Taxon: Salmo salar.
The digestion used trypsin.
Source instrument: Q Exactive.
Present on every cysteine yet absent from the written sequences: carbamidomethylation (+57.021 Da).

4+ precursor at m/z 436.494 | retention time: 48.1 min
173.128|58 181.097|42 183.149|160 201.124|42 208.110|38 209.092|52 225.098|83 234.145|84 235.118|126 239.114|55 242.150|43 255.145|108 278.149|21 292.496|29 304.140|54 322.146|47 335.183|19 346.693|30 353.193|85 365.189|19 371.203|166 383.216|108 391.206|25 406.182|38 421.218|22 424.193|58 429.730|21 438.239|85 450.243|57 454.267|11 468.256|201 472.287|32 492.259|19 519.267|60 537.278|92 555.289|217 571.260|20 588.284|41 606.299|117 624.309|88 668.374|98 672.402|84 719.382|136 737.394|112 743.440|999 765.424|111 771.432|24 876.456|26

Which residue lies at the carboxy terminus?
Lysine, written K.

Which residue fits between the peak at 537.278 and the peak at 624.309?
The two peaks differ by 87.031; this matches serine (S), residue mass 87.032.

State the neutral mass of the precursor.
(m/z − 1.00728) × 4 = 1741.947 Da.

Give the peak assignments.
y2 +SK 234.145, y3 +H 371.203, y4 +P 468.256, y5 +S 555.289, y5^2 278.149, y6 +I 668.374, y7 +P 765.424, y7^2 383.216, b4 424.193, b5 +L 537.278, b6 +S 624.309, b7 +L 737.394, y3-H2O 353.193, y4-H2O 450.243, y8-NH3 876.456, y8-H2O^2 438.239, b4-H2O 406.182, b5-H2O 519.267, b6-H2O 606.299, b7-H2O 719.382, LS-CO internal 173.128, LS internal 201.124, HS internal 225.098, PH internal 235.118, HT internal 239.114, IQ internal 242.150

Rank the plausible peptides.
GQHTLSLIQPISPHSK - very high, 99%

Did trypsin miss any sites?
No, none.